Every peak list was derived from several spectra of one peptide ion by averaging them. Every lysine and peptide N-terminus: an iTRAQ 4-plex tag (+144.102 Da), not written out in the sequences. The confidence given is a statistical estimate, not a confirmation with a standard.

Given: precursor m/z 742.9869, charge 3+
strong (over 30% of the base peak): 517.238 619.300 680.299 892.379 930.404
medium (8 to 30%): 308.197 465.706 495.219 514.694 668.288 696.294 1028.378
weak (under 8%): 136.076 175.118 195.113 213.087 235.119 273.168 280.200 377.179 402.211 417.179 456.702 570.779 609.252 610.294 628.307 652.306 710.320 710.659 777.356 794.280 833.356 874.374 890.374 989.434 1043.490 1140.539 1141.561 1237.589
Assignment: GAEDYPDPPLPHSYS(ph)SDR
Probability correct: 0.65
Other possibilities: GAEDYPDPPLPHS(ph)YSSDR (prob. 0.20); GAEDYPDPPLPHSYSS(ph)DR (prob. 0.10)
The site of the modification is ambiguous.
Peak labels, assuming the first: 175.118 [y1], 377.179 [y3], 794.280 [y6], 1028.378 [y8], 514.694 [y8^2+], 668.288 [y11^2+], 609.252 [y15^3+], 273.168 [b2], 402.211 [b3], 517.238 [b4], 680.299 [b5], 777.356 [b6], 892.379 [b7], 989.434 [b8], 696.294 [y6-H3PO4], 833.356 [y7-H3PO4], 417.179 [y7-H3PO4^2+], 930.404 [y8-H3PO4], 465.706 [y8-H3PO4^2+], 1043.490 [y9-H3PO4], 1140.539 [y10-H3PO4], 570.779 [y10-H3PO4^2+], 1237.589 [y11-H3PO4], 619.300 [y11-H3PO4^2+], 874.374 [b7-H2O], 652.306 [a5], 710.320 [precursor-H3PO4^3+], 195.113 [internal PP], 213.087 [internal PD], 235.119 [internal PH], 308.197 [internal PPL], 136.076 [Y immonium], 710.659 [precursor-H3PO4^3+ M+1], 1141.561 [y10-H3PO4 M+1]

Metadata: The sample originates from Mus musculus. MS/MS fragmentation: HCD.